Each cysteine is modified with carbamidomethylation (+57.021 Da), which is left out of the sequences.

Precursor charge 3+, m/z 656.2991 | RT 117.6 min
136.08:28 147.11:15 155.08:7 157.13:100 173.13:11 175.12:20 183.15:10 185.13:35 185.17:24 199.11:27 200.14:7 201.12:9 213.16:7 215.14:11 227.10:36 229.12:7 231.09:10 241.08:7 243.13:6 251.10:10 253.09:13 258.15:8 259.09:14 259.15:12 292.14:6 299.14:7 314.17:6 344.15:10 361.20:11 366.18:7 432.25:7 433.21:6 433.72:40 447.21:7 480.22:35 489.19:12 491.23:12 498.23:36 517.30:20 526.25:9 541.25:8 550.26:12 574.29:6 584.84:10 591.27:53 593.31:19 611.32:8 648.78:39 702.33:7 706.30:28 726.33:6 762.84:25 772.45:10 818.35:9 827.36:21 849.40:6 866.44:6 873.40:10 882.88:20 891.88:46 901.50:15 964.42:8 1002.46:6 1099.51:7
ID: AIEELDDAEDFSDRWR (99%)
Mods: none
Elemental formula: C84H123N23O32
Precursor mass error: +2.6 ppm
Backbone bonds with an ion: 11 of 15
Protein: EF-hand domain-containing protein (CELE_W09G12.7, O45198)
Location: 30-45
Measured neutral mass: 1965.875 Da
Order not shown by the fragments: A1-I2, A8-E9, F11-D13
Assigned peaks: 157.13 a2; 591.27 y9^2+; 891.88 y14^2+; 433.72 y6^2+; 648.78 y10^2+; 185.13 b2; 706.30 y11^2+; 762.84 y12^2+; 827.36 y13^2+; 517.30 y3; 175.12 y1; 882.88 y14-H2O^2+; 259.09 EE internal; 491.23 y7^2+; 259.15 y3^2+; 215.14 IE-CO internal; 361.20 y2; 201.12 LD-CO internal; 818.35 y13-H2O^2+; 964.42 y7-NH3; 229.12 LD internal; 241.08 EE-H2O internal; 702.33 y5-NH3; 849.40 y6-NH3; 243.13 IE internal; 314.17 b3

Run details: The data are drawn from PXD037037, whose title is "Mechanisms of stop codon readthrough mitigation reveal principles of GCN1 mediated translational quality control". The study covers Caenorhabditis elegans and Homo sapiens. enzyme=trypsin. Fragmentation: HCD; instrument: Q Exactive HF.